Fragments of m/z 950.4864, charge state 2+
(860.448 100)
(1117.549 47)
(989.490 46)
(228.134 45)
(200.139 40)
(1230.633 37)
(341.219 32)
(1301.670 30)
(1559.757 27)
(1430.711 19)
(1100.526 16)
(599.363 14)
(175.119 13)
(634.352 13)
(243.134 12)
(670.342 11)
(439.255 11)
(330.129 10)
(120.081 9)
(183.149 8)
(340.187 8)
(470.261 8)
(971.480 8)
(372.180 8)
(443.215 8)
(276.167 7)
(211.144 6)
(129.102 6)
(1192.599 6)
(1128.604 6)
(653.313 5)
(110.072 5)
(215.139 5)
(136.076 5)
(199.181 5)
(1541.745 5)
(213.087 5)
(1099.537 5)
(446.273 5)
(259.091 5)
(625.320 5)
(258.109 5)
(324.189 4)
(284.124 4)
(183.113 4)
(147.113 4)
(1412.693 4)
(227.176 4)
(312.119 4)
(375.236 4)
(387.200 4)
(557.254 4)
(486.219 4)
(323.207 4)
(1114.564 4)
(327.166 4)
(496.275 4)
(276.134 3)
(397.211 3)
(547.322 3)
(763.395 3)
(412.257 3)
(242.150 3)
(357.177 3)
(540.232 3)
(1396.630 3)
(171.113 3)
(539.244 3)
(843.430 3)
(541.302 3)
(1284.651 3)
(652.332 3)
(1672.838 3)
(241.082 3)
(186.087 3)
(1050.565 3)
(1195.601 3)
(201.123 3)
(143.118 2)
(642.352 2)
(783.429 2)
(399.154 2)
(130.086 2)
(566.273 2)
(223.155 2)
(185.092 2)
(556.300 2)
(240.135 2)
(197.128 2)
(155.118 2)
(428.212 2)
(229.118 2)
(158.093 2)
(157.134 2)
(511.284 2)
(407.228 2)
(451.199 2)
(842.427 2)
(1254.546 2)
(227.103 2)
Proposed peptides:
1. NLIEEALQEPESTAVTR | 99%
Mods: none; Monoisotopic mass: 1898.9585 Da; Precursor mass error: -0.2 ppm; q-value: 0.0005; Observed mass: 1898.958 Da; Order taken from the database: N1-L2
Peak identities: 175.12 -> y1+ | 276.17 -> y2+ | 375.24 -> y3+ | 446.27 -> y4+ | 547.32 -> y5+ | 634.35 -> y6+ | 763.40 -> y7+ | 860.45 -> y8+ | 989.49 -> y9+ | 1117.55 -> y10+ | 1230.63 -> y11+ | 1301.67 -> y12+ | 1430.71 -> y13+ | 1559.76 -> y14+ | 1672.84 -> y15+ | 228.13 -> b2+ | 341.22 -> b3+ | 470.26 -> b4+ | 670.34 -> b6+ | 783.43 -> b7+ | 158.09 -> y1-NH3+ | 971.48 -> y9-H2O+ | 1099.54 -> y10-H2O+ | 1100.53 -> y10-NH3+ | 1284.65 -> y12-NH3+ | 1412.69 -> y13-H2O+ | 1541.75 -> y14-H2O+ | 323.21 -> b3-H2O+ | 324.19 -> b3-NH3+ | 652.33 -> b6-H2O+ | 653.31 -> b6-NH3+ | 200.14 -> a2+ | 143.12 -> internal AV-CO | 171.11 -> internal AV | 183.11 -> internal VT-H2O | 199.18 -> internal LI-CO | 201.12 -> internal VT | 215.14 -> internal IE-CO | 227.10 -> internal EP | 227.18 -> internal LI | 241.08 -> internal EE-H2O | 242.15 -> internal LQ | 243.13 -> internal IE | 258.11 -> internal QE | 259.09 -> internal EE | 312.12 -> internal EEA-H2O | 330.13 -> internal EEA | 372.18 -> internal IEE | 443.22 -> internal IEEA | 486.22 -> internal PESTA

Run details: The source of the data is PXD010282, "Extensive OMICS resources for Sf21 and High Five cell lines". Species in the dataset: Spodoptera frugiperda and Trichoplusia ni. Sample conditions: strain: Sf21; material: cells; extract: tryptic peptides, high pH reversed-phase prefractionated; method: MaxQuant Andromeda peak list, HCD FTMS. The digestion used trypsin. Charge deconvolution was applied to those fragments whose charge was readable.